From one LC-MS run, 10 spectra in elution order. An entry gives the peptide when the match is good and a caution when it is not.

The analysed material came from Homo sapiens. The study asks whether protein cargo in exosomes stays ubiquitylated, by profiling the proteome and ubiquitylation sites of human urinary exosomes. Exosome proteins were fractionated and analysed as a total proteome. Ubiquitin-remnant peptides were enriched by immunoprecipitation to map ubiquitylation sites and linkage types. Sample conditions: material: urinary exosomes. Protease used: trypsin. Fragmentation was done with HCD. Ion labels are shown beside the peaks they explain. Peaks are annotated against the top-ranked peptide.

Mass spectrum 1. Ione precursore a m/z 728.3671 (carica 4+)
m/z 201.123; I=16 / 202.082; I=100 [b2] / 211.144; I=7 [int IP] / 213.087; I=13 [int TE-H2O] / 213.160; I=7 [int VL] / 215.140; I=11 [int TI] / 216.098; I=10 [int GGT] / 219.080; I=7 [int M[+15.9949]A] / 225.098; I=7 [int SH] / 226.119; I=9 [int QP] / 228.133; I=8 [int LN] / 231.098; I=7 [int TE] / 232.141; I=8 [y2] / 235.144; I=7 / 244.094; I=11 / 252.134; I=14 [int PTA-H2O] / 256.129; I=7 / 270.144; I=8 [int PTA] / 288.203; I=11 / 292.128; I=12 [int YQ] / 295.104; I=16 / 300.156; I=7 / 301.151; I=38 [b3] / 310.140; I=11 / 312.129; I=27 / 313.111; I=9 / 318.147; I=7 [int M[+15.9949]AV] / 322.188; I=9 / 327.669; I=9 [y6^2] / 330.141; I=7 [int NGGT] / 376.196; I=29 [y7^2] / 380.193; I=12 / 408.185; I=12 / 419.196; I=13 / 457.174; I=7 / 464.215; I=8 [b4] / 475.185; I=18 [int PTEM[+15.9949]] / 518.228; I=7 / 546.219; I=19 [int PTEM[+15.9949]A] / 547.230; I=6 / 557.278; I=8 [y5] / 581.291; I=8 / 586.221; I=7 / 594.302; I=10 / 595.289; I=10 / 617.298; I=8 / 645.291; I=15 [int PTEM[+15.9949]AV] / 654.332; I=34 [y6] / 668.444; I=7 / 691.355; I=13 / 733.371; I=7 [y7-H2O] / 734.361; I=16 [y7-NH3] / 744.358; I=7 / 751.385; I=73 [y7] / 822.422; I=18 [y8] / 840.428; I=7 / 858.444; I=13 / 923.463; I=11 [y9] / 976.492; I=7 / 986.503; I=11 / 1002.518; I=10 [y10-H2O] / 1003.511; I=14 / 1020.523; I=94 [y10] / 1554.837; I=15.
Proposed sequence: SNVYQPTEM[+15.9949]AVVLNGGTIPTAPPSHTGR
Assignment confidence: highly likely
Modified residues: oxidation on M9 | Explained intensity: 67% | Source protein: G-protein coupled receptor family C group 5 member B (GPRC5B, Q9NZH0) | Protein positions: 373-400 | Species: Homo sapiens

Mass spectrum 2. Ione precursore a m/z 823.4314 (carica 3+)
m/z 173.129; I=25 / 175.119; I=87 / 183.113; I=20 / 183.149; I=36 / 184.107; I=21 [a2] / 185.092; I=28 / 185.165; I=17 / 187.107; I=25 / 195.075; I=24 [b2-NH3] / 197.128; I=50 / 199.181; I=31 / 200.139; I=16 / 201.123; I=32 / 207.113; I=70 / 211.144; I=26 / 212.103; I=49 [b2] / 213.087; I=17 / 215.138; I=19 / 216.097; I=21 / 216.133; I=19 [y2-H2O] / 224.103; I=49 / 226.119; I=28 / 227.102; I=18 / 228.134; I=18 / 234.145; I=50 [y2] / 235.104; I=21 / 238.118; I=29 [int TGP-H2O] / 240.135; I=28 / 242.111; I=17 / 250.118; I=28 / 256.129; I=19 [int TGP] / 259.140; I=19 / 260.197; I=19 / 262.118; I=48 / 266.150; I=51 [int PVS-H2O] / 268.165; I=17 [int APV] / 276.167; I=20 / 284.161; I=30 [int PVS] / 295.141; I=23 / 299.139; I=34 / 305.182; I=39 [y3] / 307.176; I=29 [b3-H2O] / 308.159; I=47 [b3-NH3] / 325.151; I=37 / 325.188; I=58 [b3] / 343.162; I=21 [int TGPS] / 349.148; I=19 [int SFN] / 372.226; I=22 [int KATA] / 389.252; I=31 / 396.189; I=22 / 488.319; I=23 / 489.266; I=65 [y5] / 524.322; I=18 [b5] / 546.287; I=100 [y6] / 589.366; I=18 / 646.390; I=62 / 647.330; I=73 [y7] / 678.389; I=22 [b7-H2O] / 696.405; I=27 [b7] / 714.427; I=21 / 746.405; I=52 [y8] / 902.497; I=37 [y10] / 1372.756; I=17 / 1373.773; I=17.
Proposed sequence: NPLKATAPVSFNYYGVVTGPSASK
Assignment confidence: highly likely
Modified residues: none | Explained intensity: 45% | Source protein: BRO1 domain-containing protein BROX (BROX, Q5VW32) | Protein positions: 8-31 | Species: Homo sapiens

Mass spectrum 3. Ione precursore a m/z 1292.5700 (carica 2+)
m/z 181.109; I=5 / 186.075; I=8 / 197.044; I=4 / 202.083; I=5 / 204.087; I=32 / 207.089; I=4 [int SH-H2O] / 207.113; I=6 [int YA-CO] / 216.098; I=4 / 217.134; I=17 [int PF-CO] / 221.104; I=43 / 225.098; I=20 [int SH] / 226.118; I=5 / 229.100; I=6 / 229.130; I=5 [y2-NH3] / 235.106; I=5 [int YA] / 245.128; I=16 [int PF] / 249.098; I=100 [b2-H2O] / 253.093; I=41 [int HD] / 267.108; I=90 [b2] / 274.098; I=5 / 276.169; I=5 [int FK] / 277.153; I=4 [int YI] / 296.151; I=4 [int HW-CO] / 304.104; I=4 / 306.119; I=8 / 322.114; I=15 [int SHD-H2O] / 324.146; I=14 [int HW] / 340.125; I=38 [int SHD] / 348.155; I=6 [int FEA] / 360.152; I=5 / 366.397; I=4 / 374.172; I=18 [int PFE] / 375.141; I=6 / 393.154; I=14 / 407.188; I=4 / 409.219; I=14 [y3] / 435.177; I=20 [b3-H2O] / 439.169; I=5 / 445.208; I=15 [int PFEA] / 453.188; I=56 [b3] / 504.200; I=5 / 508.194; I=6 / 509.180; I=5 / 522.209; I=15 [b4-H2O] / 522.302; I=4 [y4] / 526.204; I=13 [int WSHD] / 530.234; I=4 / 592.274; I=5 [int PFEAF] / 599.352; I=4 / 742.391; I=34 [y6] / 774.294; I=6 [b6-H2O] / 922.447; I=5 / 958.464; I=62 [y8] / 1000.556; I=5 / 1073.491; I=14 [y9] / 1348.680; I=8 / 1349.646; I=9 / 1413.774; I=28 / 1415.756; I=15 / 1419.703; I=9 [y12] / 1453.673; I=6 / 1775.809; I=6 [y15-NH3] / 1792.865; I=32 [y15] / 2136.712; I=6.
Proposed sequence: EHWSHDPFEAFKDSEGYIYAR
Assignment confidence: highly likely
Modified residues: none | Explained intensity: 72% | Source protein: Aminoacylase-1 (ACY1, Q03154) | Protein positions: 89-109 | Species: Homo sapiens

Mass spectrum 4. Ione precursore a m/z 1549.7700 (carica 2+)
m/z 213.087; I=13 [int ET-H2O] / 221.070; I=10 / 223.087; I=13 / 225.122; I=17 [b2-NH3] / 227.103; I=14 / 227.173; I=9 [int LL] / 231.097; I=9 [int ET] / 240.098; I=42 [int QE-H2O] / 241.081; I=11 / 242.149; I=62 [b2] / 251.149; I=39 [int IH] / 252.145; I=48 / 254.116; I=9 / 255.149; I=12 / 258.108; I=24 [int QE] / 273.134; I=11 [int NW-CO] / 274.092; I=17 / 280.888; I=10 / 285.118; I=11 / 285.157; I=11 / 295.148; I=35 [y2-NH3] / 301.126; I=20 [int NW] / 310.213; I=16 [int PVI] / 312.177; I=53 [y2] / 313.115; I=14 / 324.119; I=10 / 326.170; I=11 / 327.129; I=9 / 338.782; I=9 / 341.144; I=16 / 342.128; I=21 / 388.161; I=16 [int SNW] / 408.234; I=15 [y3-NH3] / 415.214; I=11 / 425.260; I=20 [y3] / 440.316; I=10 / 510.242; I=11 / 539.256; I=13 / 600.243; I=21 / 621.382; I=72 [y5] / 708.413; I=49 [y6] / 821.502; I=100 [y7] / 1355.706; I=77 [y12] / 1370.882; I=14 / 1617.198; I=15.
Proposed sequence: LQETSNWLLSQQQADGSFQDLSPVIHR at M+1
Assignment confidence: highly likely
Modified residues: none | Explained intensity: 67% | Source protein: Complement C4-B (C4B, P0C0L5) | Protein positions: 1100-1126 | Species: Homo sapiens

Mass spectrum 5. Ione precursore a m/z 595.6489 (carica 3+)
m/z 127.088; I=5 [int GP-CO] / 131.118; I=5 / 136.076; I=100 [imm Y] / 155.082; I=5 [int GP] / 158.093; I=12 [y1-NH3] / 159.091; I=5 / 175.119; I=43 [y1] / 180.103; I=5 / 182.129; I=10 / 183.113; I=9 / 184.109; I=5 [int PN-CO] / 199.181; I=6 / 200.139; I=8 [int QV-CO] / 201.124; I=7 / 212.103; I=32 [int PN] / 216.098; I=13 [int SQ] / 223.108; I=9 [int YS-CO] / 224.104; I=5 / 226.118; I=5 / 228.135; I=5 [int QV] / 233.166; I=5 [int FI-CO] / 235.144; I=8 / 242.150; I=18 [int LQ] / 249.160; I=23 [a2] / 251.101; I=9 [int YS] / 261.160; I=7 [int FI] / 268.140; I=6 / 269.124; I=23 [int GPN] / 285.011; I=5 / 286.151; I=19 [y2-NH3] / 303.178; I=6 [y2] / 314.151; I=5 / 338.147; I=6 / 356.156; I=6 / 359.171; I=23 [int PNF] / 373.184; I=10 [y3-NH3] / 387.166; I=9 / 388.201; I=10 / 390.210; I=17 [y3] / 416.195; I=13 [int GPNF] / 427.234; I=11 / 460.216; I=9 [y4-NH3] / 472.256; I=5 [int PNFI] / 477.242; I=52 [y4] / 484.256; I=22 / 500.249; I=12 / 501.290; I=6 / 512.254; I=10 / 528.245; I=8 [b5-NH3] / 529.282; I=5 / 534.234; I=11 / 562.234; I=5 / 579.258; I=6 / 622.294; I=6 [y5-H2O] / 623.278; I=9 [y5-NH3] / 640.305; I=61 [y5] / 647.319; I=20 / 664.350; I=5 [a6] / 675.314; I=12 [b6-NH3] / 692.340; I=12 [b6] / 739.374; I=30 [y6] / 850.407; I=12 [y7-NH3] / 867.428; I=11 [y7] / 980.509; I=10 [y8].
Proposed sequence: LYGPNFILQVYSSQR
Assignment confidence: almost certain
Modified residues: none | Explained intensity: 75% | Source protein: Transmembrane protease serine 2 (TMPRSS2, O15393) | Protein positions: 151-165 | Species: Homo sapiens

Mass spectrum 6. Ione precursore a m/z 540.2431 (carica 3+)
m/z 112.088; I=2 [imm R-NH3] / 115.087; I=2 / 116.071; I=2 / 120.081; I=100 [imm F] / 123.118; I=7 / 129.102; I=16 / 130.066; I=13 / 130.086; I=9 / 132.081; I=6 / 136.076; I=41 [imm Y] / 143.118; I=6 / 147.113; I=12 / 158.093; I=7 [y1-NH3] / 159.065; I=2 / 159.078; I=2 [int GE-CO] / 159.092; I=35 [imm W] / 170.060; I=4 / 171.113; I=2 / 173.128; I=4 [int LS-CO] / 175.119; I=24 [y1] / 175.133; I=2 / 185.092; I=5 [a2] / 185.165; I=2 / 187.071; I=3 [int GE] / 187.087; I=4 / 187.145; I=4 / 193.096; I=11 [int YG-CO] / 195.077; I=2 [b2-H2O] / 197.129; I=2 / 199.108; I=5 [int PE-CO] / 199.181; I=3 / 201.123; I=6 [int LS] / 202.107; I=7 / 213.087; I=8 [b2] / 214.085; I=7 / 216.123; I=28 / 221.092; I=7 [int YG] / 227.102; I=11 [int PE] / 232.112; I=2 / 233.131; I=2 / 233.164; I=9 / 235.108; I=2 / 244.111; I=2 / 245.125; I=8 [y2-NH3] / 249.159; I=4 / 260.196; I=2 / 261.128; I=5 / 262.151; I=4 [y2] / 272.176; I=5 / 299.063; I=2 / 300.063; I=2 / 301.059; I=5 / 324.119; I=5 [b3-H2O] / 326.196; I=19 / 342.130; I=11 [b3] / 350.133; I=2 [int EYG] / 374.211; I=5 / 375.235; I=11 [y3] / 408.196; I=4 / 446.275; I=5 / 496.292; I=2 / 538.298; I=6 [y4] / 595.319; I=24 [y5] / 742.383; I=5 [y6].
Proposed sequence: DPEYGEWFGYLSR
Assignment confidence: almost certain
Modified residues: none | Explained intensity: 61% | Source protein: N-acylglucosamine 2-epimerase (RENBP, P51606) | Protein positions: 362-374 | Species: Homo sapiens

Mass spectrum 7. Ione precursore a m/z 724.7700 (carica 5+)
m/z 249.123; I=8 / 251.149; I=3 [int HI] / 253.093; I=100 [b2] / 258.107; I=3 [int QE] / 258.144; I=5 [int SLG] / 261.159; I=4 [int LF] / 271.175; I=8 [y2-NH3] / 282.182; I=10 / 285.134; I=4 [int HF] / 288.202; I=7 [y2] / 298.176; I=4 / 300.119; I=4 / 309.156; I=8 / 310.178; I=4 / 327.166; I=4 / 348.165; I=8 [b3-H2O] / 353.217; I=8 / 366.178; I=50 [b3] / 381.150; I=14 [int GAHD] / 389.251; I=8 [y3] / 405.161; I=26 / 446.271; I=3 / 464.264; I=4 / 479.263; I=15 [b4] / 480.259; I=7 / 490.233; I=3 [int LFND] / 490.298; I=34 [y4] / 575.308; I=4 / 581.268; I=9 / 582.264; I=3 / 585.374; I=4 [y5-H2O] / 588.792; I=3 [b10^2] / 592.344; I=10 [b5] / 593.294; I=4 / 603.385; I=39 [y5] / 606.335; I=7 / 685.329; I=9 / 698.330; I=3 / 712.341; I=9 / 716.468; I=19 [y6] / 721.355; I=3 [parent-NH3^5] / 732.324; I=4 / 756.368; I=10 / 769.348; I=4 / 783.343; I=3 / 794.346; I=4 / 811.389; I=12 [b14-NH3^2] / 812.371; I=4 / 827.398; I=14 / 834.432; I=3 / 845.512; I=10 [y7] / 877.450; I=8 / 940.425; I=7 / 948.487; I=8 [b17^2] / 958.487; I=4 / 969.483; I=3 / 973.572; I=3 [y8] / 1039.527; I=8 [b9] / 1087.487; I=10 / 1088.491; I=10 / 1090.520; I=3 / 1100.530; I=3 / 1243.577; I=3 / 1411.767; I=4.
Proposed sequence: DHILLFNDAHFLMASLGAHDPQ[+0.9840]TTQELLTTLR
Assignment confidence: about even
Also possible: DHILLFNDAHFLMASLGAHDPQTTQELLTTLR at M+1 (less likely)
Source protein: Tetratricopeptide repeat protein 38 (TTC38, Q5R3I4) | Protein positions: 326-357 | Species: Homo sapiens

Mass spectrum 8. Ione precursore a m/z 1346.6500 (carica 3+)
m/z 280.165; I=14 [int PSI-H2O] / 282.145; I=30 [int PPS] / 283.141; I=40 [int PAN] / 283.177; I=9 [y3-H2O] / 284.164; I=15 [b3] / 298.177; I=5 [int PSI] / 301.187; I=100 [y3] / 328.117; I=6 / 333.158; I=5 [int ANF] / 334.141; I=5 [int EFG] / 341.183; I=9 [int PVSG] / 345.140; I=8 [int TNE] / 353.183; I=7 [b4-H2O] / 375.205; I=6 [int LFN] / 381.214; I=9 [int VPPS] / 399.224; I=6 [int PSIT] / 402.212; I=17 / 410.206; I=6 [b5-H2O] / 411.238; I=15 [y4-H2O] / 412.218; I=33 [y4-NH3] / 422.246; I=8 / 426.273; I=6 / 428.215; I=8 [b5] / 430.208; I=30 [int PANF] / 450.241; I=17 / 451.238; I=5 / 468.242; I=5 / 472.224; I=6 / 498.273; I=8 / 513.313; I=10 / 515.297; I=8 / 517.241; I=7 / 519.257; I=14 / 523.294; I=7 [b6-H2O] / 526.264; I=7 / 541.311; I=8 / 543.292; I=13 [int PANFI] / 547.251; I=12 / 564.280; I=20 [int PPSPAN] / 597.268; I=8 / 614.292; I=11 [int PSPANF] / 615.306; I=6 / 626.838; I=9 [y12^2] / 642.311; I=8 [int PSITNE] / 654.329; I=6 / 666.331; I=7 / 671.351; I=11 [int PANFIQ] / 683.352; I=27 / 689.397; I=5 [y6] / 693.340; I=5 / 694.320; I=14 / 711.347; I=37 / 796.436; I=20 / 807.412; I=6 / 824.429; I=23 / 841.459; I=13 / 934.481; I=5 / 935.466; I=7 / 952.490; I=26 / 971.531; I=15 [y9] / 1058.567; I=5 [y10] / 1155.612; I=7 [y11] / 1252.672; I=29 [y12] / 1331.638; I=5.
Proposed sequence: SPVSGILFNNEMDDFSSPSITNEFGVPPSPANFIQPGK at M+1
Assignment confidence: about even

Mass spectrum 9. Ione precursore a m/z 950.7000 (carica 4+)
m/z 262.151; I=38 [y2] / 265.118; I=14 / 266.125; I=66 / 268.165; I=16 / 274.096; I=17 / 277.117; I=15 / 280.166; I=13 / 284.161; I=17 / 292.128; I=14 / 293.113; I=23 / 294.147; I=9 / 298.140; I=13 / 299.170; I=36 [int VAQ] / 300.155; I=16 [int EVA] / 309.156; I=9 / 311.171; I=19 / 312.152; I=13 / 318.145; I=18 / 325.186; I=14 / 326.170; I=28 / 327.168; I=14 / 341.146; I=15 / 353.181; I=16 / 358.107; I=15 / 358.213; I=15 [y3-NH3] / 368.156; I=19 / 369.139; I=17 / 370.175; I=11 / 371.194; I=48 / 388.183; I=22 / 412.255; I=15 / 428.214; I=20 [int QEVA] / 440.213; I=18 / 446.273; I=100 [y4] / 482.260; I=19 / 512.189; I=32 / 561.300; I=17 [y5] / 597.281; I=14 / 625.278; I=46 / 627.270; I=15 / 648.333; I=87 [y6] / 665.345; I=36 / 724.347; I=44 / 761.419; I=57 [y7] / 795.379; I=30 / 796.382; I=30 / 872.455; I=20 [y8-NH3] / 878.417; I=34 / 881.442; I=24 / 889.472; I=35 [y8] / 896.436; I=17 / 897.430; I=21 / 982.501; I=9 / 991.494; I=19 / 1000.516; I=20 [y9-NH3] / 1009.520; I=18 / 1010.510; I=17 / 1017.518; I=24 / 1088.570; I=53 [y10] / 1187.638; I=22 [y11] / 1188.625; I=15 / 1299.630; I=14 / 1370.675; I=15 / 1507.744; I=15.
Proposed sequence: AYQDMDIDKVDELMTDITEQQEVAQQISDAISR at M+1
Assignment confidence: highly likely
Modified residues: none | Explained intensity: 34% | Source protein: Charged multivesicular body protein 4a (CHMP4A, Q9BY43) | Protein positions: 116-148 | Species: Homo sapiens

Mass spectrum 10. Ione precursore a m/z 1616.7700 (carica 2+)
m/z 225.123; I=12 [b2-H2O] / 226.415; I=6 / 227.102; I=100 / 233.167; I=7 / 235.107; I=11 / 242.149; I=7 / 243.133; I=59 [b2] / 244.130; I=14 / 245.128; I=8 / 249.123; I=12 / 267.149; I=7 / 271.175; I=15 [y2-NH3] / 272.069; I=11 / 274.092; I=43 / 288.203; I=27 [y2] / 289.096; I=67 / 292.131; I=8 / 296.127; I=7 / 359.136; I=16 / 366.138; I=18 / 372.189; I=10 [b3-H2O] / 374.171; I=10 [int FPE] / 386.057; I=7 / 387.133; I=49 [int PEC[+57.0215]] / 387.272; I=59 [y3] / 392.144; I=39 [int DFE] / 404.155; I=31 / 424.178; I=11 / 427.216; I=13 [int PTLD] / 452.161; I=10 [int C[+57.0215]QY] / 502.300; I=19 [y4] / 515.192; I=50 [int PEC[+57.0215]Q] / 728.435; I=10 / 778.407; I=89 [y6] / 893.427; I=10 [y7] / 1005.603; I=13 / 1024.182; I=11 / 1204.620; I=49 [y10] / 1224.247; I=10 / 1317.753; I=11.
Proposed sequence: ELFFPEC[+57.0215]QYWGSELQLPTLDFEDVLR at M+1
Assignment confidence: highly likely
Modified residues: carbamidomethylation on C7 | Explained intensity: 54% | Source protein: Gamma-butyrobetaine dioxygenase (BBOX1, O75936) | Protein positions: 107-132 | Species: Homo sapiens